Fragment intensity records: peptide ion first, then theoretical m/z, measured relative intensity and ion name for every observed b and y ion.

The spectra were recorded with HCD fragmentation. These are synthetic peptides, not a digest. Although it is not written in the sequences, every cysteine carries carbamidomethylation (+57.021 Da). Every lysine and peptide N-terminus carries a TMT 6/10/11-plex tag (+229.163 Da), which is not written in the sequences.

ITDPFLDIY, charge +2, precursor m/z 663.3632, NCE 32
182.081 4 y1
295.165 5 y2
343.254 4 b1
444.302 2 b2
559.329 46 b3
656.382 32 b4
803.450 58 b5
916.534 11 b6
1031.561 100 b7
1144.645 2 b8

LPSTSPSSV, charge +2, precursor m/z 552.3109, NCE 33
118.086 7 y1
205.118 26 y2
292.150 3 y3
343.254 51 b1
389.203 35 y4
476.235 3 y5
527.339 7 b3
628.387 28 b4
715.419 100 b5
899.504 16 b7
986.536 3 b8

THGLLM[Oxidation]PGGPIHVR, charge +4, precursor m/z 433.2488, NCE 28
175.119 12 y1
206.127 13 y3++
234.642 18 b2++
263.153 41 b3++
274.187 16 y2
278.164 9 y8+++
311.195 21 y5++
319.695 55 b4++
327.176 3 y9+++
331.218 4 b1
339.706 14 y6++
364.871 2 y10+++
368.217 11 y7++
376.237 72 b5++
411.246 55 y3
416.743 100 y8++
449.755 99 b6++
468.277 9 b2
490.261 9 y9++
524.330 14 y4
525.298 25 b3
526.792 7 b8++
546.803 2 y10++
555.302 17 b9++
621.383 20 y5
638.382 19 b4
678.405 19 y6
735.426 17 y7
751.466 8 b5
832.479 17 y8
898.502 4 b6

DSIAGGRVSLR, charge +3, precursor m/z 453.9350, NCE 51
175.119 95 y1
288.203 7 y2
345.197 83 b1
372.727 1 y7++
375.235 21 y3
408.246 3 y8++
432.229 100 b2
443.751 4 b7++
474.303 16 y4
508.304 3 y10++
545.313 25 b3
616.350 8 b4
673.372 5 b5
730.393 5 b6
815.485 1 y8

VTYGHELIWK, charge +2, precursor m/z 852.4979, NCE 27
329.239 65 b1
376.276 100 y1
430.286 40 b2
515.282 22 b7++
562.355 92 y2
593.350 29 b3
650.371 36 b4
675.439 25 y3
688.382 21 y9++
788.523 31 y4
916.473 49 b6
1029.557 31 b7
1054.625 15 y6
1111.646 35 y7
1142.641 57 b8
1274.709 29 y8
1375.757 35 y9

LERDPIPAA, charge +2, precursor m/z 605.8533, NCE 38
161.092 5 y2
258.145 100 y3
343.254 7 b1
371.229 1 y4
372.216 69 b4++
420.742 18 b5++
468.282 6 y5
472.297 9 b2
477.285 45 b6++
525.811 30 b7++
561.329 17 b8++
628.398 5 b3
739.410 4 y7
743.425 19 b4
840.478 2 b5
868.452 6 y8
953.562 27 b6

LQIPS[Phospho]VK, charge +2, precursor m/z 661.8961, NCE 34
343.254 57 b1
376.276 52 y1
471.313 100 b2
475.344 24 y2
584.397 90 b3
739.395 4 y4

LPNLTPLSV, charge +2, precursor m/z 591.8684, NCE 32
118.086 3 y1
205.118 24 y2
318.202 3 y3
343.254 24 b1
415.255 45 y4
516.303 2 y5
554.350 19 b3
667.434 32 b4
768.482 100 b5
978.619 10 b7

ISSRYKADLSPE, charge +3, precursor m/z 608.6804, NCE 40
148.060 4 y1
245.113 100 y2
332.145 9 y3
337.213 6 b4++
343.254 11 b1
430.286 6 b2
517.318 6 b3
632.893 2 b7++
690.406 41 b8++
741.393 4 y11++
746.948 5 b9++
790.464 5 b10++
836.483 5 b5
988.551 1 y7
1379.805 2 b8